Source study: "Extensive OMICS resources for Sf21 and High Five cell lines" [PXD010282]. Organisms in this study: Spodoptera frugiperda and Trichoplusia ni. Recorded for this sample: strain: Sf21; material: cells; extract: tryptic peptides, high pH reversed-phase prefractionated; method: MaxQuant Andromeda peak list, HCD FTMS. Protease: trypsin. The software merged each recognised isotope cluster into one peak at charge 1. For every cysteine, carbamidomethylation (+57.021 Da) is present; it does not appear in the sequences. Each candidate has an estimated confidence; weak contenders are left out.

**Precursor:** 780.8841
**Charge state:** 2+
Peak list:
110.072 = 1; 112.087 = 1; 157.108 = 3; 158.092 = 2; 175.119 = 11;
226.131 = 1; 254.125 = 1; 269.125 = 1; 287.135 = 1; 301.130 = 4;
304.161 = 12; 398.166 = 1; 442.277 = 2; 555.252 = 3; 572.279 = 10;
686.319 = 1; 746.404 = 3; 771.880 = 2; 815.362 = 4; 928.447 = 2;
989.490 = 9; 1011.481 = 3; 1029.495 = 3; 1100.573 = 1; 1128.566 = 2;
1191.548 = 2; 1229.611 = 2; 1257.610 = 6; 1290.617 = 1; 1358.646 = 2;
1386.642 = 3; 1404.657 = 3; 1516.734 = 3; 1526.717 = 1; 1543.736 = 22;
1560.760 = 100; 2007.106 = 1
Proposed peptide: RNVSDNELTVEER
Probability correct: 99%
PTMs: none
Calculated monoisotopic mass: 1559.7540 Da
Intensity explained: 84%
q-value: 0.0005
Order not fixed by the main ion series: S4-D5
Explained peaks:
* 112.087 = imm R-NH3
* 157.108 = y1-H2O+
* 158.092 = y1-NH3+
* 175.119 = y1+
* 254.125 = b2-NH3+
* 287.135 = y2-NH3+
* 304.161 = y2+
* 555.252 = b5-NH3+
* 572.279 = b5+
* 686.319 = b6+
* 746.404 = y6+
* 771.880 = precursor-H2O++
* 815.362 = b7+
* 928.447 = b8+
* 989.490 = y8+
* 1011.481 = b9-H2O+
* 1029.495 = b9+
* 1100.573 = a10+
* 1128.566 = b10+
* 1191.548 = y10+
* 1229.611 = a11+
* 1257.610 = b11+
* 1290.617 = y11+
* 1358.646 = a12+
* 1386.642 = b12+
* 1404.657 = y12+
* 1560.760 = precursor+